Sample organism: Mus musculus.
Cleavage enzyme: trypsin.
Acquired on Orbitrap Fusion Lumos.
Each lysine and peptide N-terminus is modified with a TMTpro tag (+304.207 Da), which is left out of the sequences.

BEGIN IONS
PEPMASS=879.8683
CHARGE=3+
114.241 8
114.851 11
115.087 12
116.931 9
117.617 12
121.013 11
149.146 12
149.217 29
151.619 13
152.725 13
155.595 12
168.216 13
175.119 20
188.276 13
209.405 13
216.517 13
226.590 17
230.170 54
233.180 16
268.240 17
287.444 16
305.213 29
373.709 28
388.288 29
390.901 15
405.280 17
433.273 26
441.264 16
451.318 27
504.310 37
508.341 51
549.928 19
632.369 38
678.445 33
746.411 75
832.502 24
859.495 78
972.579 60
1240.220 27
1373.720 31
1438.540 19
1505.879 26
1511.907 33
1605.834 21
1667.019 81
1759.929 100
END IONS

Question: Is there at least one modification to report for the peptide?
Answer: Nope.

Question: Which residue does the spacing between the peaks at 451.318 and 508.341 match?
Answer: Measured gap 57.023 versus residue mass 57.021: a match to glycine (G).

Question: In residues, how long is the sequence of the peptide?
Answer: The peptide has 19 residues.

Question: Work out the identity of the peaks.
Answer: 451.318 y1 +K, 508.341 y2 +G, 678.445 y4 +AV, 433.273 b2 +GA, 504.310 b3 +A, 632.369 b4 +Q, 746.411 b5 +N, 859.495 b6 +I, 972.579 b7 +I, 405.280 a2, 305.213 intact tag

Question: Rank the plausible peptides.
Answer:
  GAAQNIIPASTGAAKAVGK (prob. 99%)

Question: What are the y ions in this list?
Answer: y1, y2 and y4.

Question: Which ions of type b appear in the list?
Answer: b2, b3, b4, b5, b6 and b7.

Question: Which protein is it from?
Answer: Glyceraldehyde-3-phosphate dehydrogenase (Gapdh, P16858), residues 199 to 217; it is shared, with other genes numbering 5.